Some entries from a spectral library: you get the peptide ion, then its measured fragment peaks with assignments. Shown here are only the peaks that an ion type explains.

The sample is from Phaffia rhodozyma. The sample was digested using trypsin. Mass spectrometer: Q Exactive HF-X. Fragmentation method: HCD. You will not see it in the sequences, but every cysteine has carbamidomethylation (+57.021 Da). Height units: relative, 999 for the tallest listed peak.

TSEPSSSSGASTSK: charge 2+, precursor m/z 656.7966
129.102 : 75 [y1-H2O]
147.112 : 42 [y1]
157.097 : 77 [PS-CO internal]
161.092 : 140 [a2]
171.076 : 435 [b2-H2O]
185.092 : 119 [PS internal]
189.087 : 236 [b2]
199.071 : 101 [SE-H2O internal]
209.092 : 67 [EP-H2O internal]
217.081 : 36 [SE internal]
227.102 : 37 [EP internal]
234.144 : 64 [y2]
254.113 : 49 [PSS-H2O internal]
272.123 : 56 [PSS internal]
300.119 : 378 [b3-H2O]
317.182 : 26 [y3-H2O]
318.129 : 79 [b3]
335.192 : 58 [y3]
397.192 : 78 [y9-H2O^2+]
422.223 : 107 [y4]
489.232 : 56 [y11-H2O^2+]
493.261 : 37 [y5]
498.235 : 854 [y11^2+]
550.283 : 120 [y6]
637.315 : 199 [y7]
724.346 : 217 [y8]
811.378 : 263 [y9]
898.411 : 275 [y10]
977.453 : 70 [y11-H2O]
995.464 : 999 [y11]
1106.496 : 53 [y12-H2O]
1124.505 : 53 [y12]
Match confidence: 0.99

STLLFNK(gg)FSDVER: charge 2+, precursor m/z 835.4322
120.081 : 999 [imm F]
175.119 : 185 [y1]
189.087 : 173 [b2]
284.160 : 406 [b3-H2O]
302.171 : 301 [b3]
605.290 : 125 [y5]
684.839 : 158 [y10^2+]
752.356 : 592 [y6]
1108.531 : 228 [y8]
1255.609 : 417 [y9]
1368.674 : 246 [y10]
Match confidence: 0.99